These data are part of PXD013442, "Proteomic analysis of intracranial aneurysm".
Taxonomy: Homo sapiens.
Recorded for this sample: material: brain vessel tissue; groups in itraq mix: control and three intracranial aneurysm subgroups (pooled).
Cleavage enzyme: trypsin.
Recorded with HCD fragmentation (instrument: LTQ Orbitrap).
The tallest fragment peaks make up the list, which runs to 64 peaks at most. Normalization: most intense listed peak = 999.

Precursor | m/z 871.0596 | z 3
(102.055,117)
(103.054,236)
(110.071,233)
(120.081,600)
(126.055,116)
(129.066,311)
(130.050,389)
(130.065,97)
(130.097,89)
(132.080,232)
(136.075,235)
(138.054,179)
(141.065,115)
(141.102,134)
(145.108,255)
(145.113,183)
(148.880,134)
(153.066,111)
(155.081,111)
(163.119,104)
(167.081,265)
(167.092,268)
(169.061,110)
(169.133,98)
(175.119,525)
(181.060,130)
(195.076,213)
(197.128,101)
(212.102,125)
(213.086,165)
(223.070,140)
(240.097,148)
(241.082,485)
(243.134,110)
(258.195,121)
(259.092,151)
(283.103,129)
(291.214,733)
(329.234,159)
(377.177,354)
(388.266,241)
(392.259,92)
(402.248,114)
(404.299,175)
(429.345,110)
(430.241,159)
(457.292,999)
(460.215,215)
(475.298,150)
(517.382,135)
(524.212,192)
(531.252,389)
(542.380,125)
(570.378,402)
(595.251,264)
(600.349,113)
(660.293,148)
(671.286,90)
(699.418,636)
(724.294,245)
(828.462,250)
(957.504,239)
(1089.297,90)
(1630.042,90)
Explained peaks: y1 175.119; y3 377.177; y4 524.212; y5 595.251; y6 724.294; b1 258.195; b2 329.234; b3 457.292; b4 570.378; b5 699.418; b6 828.462; b7 957.504; y4-CH4SO 460.215; y5-CH4SO 531.252; y6-CH4SO 660.293; a4 542.380; imm. E 102.055
Suggested sequence: (itraq4)-IAQLEEELEEEQGNMEAM(ox)SDR (99%)
Chemical formula: C102[13C]3H171N28[15N]O44S2; Theoretical neutral mass: 2610.1547 Da; Bond coverage: 12 of 20; From protein: Myosin-11 (MYH11, P35749); Protein's organism: Homo sapiens; Measured neutral mass: 2610.157 Da